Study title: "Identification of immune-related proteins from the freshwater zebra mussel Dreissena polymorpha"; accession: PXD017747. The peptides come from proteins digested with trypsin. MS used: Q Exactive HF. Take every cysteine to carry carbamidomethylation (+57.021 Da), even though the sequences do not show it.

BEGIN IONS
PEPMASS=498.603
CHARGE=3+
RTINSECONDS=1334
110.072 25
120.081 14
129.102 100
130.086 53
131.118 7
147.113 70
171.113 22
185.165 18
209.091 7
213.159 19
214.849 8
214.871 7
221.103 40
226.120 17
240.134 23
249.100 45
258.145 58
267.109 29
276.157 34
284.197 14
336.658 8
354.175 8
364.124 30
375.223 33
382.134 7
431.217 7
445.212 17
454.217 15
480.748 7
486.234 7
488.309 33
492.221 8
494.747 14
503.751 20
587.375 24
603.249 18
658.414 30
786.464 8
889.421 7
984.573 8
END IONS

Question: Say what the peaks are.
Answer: 147.113 y(1); 276.157 y(2); 375.223 y(3); 488.309 y(4); 587.375 y(5); 658.414 y(6); 984.573 y(9); 267.109 b(2); 382.134 b(3); 454.217 b(8)^2+; 503.751 b(9)^2+; 129.102 y(1)-H2O; 130.086 y(1)-NH3; 258.145 y(2)-H2O; 249.100 b(2)-H2O; 364.124 b(3)-H2O; 492.221 b(4)-H2O; 889.421 b(8)-H2O; 445.212 b(8)-H2O^2+; 494.747 b(9)-H2O^2+; 171.113 int. AV; 185.165 int. VI-CO; 213.159 int. VI; 284.197 int. AVI; 110.072 imm(H)

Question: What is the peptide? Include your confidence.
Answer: EHDKPTQAVIVEK
Confidence: confident

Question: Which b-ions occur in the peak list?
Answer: b2, b3, b8 and b9.